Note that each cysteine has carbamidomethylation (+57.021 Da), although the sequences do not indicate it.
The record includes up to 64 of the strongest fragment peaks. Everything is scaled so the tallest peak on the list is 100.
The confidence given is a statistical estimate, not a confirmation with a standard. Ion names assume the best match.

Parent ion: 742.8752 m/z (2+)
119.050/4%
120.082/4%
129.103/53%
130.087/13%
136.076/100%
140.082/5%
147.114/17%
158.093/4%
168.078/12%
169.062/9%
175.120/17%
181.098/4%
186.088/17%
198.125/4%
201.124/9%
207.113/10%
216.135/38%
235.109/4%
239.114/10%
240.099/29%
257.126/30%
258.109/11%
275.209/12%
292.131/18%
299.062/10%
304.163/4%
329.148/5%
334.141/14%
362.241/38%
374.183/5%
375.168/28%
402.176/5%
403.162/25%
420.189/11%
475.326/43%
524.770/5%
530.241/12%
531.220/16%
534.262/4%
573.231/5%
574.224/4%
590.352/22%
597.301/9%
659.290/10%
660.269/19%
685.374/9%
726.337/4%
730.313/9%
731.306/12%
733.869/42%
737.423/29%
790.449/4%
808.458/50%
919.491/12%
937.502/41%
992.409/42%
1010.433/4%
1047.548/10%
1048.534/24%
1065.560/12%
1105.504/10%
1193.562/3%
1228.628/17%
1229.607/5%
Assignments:
y1+ +K 147.114
y2+ +K 275.209
y3+ +S 362.241
y4+ +I 475.326
y5+ +D 590.352
y6+ +F 737.423
y7+ +A 808.458
y8+ +E 937.502
y9+ +Q 1065.560
y10+ +Y 1228.628
b2+ +QG 186.088
b3+ +A 257.126
b4+ +Y 420.189
b9+ 1010.433
y1-H2O+ 129.103
y1-NH3+ 130.087
y7-H2O+ 790.449
y8-H2O+ 919.491
y9-H2O+ 1047.548
y9-NH3+ 1048.534
y9-NH3++ 524.770
b2-H2O+ 168.078
b2-NH3+ 169.062
b3-H2O+ 239.114
b3-NH3+ 240.099
b4-H2O+ 402.176
b4-NH3+ 403.162
b5-H2O+ 530.241
b5-NH3+ 531.220
b6-NH3+ 660.269
b7-H2O+ 730.313
b7-NH3+ 731.306
b9-H2O+ 992.409
b10-H2O+ 1105.504
a2+ 158.093
precursor-H2O++ 733.869
int SK-H2O 198.125
int IS 201.124
int AY-CO 207.113
int SK 216.135
int AY 235.109
int QE 258.109
int YQ 292.131
int QEA 329.148
int AFD 334.141
imm. F 120.082
imm. Y 136.076
Proposed sequence: QGAYQEAFDISKK 99%
Mods: none; Explained intensity: 88%; Cleavages seen: 11 of 12; Measured neutral mass: 1483.736 Da; Order not shown by the fragments: Q1-G2

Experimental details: Biological source: Homo sapiens. These are HCD spectra.